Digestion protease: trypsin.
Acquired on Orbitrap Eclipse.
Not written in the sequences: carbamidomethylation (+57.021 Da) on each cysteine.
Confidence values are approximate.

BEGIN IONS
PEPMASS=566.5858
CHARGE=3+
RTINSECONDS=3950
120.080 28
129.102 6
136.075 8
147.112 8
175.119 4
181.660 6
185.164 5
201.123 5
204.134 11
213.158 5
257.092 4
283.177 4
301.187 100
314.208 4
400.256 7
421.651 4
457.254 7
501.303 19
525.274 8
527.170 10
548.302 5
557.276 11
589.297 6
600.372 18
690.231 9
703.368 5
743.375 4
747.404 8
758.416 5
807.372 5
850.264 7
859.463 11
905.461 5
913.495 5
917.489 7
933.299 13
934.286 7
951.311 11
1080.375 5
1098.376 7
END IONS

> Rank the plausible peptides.
DNCHYCTFVTVPGK (confident, 99%)

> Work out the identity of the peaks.
imm. F = 120.080; y1-H2O = 129.102; imm. Y = 136.075; y1 = 147.112; VT internal = 201.123; y2 = 204.134; y3-H2O = 283.177; y3 = 301.187; y4 = 400.256; y5 = 501.303; b4 = 527.170; y6 = 600.372; b5 = 690.231; b6 = 850.264; b7-H2O = 933.299; b7-NH3 = 934.286; b7 = 951.311; b8-H2O = 1080.375; b8 = 1098.376

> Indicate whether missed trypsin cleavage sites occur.
No site was missed.

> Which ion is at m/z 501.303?
The annotation at m/z 501.303 is y5, which stands for the last 5 residues (TVPGK), charge 1+.

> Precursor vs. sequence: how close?
The calculated m/z equals 566.5852; accordingly, the error equals +1.1 ppm.